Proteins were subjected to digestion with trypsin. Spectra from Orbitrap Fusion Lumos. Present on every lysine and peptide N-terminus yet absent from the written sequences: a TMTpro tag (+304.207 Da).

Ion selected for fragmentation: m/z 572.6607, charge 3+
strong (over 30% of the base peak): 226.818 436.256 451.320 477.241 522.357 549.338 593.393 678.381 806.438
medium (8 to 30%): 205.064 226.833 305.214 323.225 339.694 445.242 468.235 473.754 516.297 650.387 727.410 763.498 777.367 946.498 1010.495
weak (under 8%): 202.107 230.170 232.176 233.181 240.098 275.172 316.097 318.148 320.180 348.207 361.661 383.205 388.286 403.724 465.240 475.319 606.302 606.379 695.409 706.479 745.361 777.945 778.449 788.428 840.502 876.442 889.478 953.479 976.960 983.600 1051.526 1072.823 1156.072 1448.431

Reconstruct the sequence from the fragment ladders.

Precursor m/z 572.6607 at 3+ works out to 1714.960 Da neutral mass.

The y series is read from the C-terminus and starts from water plus a proton (19.018):
y1 451.320: +432.302 = K(+304.21)
y2 522.357: +71.037 = A
y3 593.393: +71.036 = A
y4 706.479: +113.086 = L/I
y5 763.498: +57.019 = G
Interval from the last y ion to the full peptide (MH+): 952.47 = an open gap

In the b series, reading runs from the N-terminus and begins at a proton (1.007):
b1 436.256: +435.249 = M with the terminal +304.21
b2 549.338: +113.082 = L/I
b3 678.381: +129.043 = E
b4 806.438: +128.057 = Q
b5 953.479: +147.041 = M(+15.99)
b6 1010.495: +57.016 = G

Spectrum assigned to MLEQM[+15.9949]GIAAK (calc. 1714.961 Da). The mass differences alone cannot distinguish L from I.

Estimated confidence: 99%
Explained peaks:
205.064,int. M[+15.9949]G
305.214,tag ion
318.148,int. M[+15.9949]GI
436.256,b1
451.320,y1
522.357,y2
549.338,b2
593.393,y3
650.387,a3
678.381,b3
706.479,y4
763.498,y5
778.449,a4
788.428,b4-H2O
806.438,b4
889.478,b5-CH4SO
946.498,b6-CH4SO
953.479,b5
1010.495,b6